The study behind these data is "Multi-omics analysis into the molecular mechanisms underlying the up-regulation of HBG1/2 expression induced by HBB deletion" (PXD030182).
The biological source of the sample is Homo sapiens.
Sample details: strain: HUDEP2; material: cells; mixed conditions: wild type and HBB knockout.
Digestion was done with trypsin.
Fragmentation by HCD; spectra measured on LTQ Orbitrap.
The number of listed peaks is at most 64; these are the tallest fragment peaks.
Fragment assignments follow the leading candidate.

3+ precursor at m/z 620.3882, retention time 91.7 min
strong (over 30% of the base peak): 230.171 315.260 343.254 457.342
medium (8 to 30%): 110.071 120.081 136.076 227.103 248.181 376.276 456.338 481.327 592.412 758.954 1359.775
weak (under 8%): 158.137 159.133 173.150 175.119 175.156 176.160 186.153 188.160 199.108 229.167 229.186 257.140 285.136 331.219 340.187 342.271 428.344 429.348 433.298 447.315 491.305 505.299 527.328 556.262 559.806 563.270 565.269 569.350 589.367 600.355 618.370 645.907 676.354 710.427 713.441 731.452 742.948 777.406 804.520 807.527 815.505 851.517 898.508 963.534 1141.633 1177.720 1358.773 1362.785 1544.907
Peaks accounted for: {"y1 +K(+229.16)": 376.276, "y2 +D": 491.305, "y4++ +LK(+229.16)": 481.327, "y6 +TD": 1177.720, "y6++": 589.367, "y7++ +I": 645.907, "y8++ +E": 710.427, "y9++ +P": 758.954, "b1 +(+229.16)-L": 343.254, "b3 +PE": 569.350, "b6 +ITD": 898.508, "a1": 315.260, "internal-PEI": 340.187, "internal-PEITD": 556.262, "tag ion": 230.171}
Match: (+229.16)-LPEITDLK(+229.16)DK(+229.16)
Confidence: 99%
Mass error: +2.3 ppm
Intensity explained: 49%
From protein: Spectrin alpha chain, erythrocytic 1 (SPTA1, P02549)
Species: Homo sapiens